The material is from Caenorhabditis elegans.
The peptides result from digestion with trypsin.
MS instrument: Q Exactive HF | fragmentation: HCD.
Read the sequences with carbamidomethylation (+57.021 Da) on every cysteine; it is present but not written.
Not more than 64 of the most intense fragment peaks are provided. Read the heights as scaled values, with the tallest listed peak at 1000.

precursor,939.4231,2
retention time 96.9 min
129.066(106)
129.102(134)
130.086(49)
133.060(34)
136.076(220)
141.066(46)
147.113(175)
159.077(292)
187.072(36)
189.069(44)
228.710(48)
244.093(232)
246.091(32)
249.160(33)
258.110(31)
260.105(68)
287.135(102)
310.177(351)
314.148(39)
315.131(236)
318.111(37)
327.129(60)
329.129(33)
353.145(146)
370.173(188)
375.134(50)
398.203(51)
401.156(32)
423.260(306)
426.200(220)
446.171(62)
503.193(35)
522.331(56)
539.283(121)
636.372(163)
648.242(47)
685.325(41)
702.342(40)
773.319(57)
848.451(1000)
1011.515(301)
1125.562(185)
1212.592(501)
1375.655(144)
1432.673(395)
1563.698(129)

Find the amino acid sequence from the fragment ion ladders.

In neutral form, the 2+ precursor at m/z 939.4231 has a mass of 1876.832 Da.

Take water plus a proton (19.018) as the start and read the y series from the C-terminus:
y1 147.113: +128.095 = K
y2 310.177: +163.064 = Y
y3 423.260: +113.083 = L/I
y4 522.331: +99.071 = V
y5 636.372: +114.041 = N
y7 848.451: +212.079 = tentatively D + P, order unknown
y8 1011.515: +163.064 = Y
y9 1125.562: +114.047 = N
y10 1212.592: +87.030 = S
y11 1375.655: +163.063 = Y
y12 1432.673: +57.018 = G
What remains between the final y ion and the whole peptide (MH+)? 445.17 = an unresolved gap

The b ions, taken from the N-terminus, build up from a proton (1.007):
b? 129.066: +128.059 = tentatively Q, or A + G, order unknown
b? 244.093: +115.027 = perhaps D
b? 315.131: +71.038 = A
b? 446.171: +131.040 = M
b? 503.193: +57.022 = G

From these steps alone: [128.059][115.027]AMGYSNY[212.079]NVLYK. L stands for leucine or isoleucine, which have the same mass.

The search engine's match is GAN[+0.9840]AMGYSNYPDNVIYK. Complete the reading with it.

128.059 = GA (calculated 128.059)
115.027 = N[+0.9840] (calculated 115.027)
212.079 = PD (calculated 212.080)
Total: 1876.830 Da calculated, 1876.832 Da from the precursor.

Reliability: high
Identified fragments: b2 at 129.066, y1-H2O at 129.102, y1-NH3 at 130.086, immonium Y at 136.076, y1 at 147.113, internal-AN[+0.9840]-CO at 159.077, internal-AN[+0.9840] at 187.072, internal-MG at 189.069, b3 at 244.093, internal-AN[+0.9840]A at 258.110, internal-AMG at 260.105, a4 at 287.135, y2 at 310.177, b4 at 315.131, internal-N[+0.9840]AM at 318.111, internal-PDN at 327.129, internal-N[+0.9840]AMG at 375.134, y3 at 423.260, internal-PDNV at 426.200, b5 at 446.171, b6 at 503.193, y4 at 522.331, internal-PDNVI at 539.283, y5 at 636.372, b7-H2O at 648.242, internal-PDNVIY at 702.342, y7 at 848.451, y8 at 1011.515, y9 at 1125.562, y10 at 1212.592, y11 at 1375.655, y12 at 1432.673